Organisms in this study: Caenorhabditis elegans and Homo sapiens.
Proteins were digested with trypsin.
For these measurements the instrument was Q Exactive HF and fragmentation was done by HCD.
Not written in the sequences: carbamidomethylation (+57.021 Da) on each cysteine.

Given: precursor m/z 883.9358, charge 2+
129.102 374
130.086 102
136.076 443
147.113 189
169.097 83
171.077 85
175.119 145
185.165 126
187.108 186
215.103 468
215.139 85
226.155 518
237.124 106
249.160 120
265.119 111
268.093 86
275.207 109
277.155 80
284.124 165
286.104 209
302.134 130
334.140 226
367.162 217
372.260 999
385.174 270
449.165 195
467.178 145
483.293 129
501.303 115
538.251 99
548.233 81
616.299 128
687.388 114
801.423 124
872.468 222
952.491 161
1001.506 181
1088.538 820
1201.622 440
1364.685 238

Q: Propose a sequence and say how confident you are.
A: VDSTYLSEANWEPKK
Estimated confidence: secure

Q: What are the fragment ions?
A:
| m/z | ion |
|---|---|
| 129.102 | y1-H2O |
| 130.086 | y1-NH3 |
| 136.076 | Y immonium |
| 147.113 | y1 |
| 187.108 | a2 |
| 215.103 | b2 |
| 226.155 | internal PK |
| 237.124 | internal TY-CO |
| 249.160 | internal YL-CO |
| 265.119 | internal TY |
| 275.207 | y2 |
| 277.155 | internal YL |
| 284.124 | b3-H2O |
| 302.134 | b3 |
| 372.260 | y3 |
| 385.174 | b4-H2O |
| 467.178 | internal DSTY |
| 483.293 | y4-H2O |
| 501.303 | y4 |
| 548.233 | b5-H2O |
| 687.388 | y5 |
| 801.423 | y6 |
| 872.468 | y7 |
| 1001.506 | y8 |
| 1088.538 | y9 |
| 1201.622 | y10 |
| 1364.685 | y11 |

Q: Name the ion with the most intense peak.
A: Identity of m/z 372.260: y3 - the last 3 residues (PKK), charge 1+.

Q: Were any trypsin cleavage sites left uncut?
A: 1, located after K14.